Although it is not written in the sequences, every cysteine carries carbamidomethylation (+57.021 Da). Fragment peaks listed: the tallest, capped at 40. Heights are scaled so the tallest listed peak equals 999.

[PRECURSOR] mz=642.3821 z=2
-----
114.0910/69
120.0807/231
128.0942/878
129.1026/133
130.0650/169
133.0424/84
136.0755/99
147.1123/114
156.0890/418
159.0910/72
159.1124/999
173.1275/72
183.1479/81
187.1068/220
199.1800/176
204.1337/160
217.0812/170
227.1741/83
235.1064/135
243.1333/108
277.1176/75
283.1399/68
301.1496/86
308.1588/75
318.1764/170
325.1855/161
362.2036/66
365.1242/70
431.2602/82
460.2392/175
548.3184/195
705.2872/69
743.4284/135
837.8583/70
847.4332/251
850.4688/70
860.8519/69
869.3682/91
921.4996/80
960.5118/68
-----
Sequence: LLNTVGILPTDK (highly likely)
PTMs: none
Elemental formula: C58H102N14O18
Bond coverage: 4 of 11
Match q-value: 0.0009
Ion assignments: [(147.1123, "y1 +K"), (460.2392, "y4 +PTD"), (743.4284, "y7 +GIL"), (227.1741, "b2 +LL"), (129.1026, "y1-H2O"), (199.1800, "a2")]

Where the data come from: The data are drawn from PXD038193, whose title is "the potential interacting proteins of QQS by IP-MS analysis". The sample is from Arabidopsis thaliana. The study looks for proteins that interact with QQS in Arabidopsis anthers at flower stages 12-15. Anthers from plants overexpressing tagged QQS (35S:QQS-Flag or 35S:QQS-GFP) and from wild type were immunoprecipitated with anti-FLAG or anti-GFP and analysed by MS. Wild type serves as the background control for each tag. Recorded for this sample: material: anthers; time: flower stage 12-15; genotype: QQS overexpression (35S:QQS-Flag); extract: anti-FLAG immunoprecipitation. Protease used: trypsin. For these measurements the instrument was LTQ and fragmentation was done by HCD.